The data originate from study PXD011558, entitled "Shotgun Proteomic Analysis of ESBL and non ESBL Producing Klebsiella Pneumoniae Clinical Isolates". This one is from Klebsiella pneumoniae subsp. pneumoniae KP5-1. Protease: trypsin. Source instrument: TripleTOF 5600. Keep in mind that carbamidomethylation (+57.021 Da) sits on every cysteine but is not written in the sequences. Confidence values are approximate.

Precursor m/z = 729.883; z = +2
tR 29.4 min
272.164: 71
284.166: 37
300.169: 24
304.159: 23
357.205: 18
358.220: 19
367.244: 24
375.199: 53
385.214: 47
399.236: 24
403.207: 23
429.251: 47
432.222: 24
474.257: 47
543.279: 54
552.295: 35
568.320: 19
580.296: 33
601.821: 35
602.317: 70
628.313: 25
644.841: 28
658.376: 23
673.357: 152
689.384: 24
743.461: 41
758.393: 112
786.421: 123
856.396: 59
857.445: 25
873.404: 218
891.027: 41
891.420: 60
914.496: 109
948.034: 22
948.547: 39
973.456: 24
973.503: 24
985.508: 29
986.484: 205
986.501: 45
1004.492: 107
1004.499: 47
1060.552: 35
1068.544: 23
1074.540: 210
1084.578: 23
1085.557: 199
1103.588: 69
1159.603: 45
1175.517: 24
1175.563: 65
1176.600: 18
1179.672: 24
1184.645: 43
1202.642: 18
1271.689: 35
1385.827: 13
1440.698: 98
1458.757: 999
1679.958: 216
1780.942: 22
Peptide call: IGLTCQLAQVAER
Estimated probability: 99%
Modified residues: only the fixed ones
Elemental formula: C61H107N19O20S
Explained intensity: 48%
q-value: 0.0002
Measured neutral mass: 1457.751 Da
Residues whose order the peaks leave open: I1-G2, E12-R13
Assigned peaks: 1458.757 prec | 1074.540 y9 | 673.357 b6 | 786.421 b7 | 914.496 y8 | 272.164 internal-GLT | 602.317 y5 | 1175.563 y10 | 375.199 y3 | 385.214 y7-NH3++ | 474.257 y4 | 1271.689 y11-NH3 | 985.508 b9 | 644.841 y11++ | 857.445 b8 | 367.244 b4-H2O | 304.159 y2 | 1084.578 b10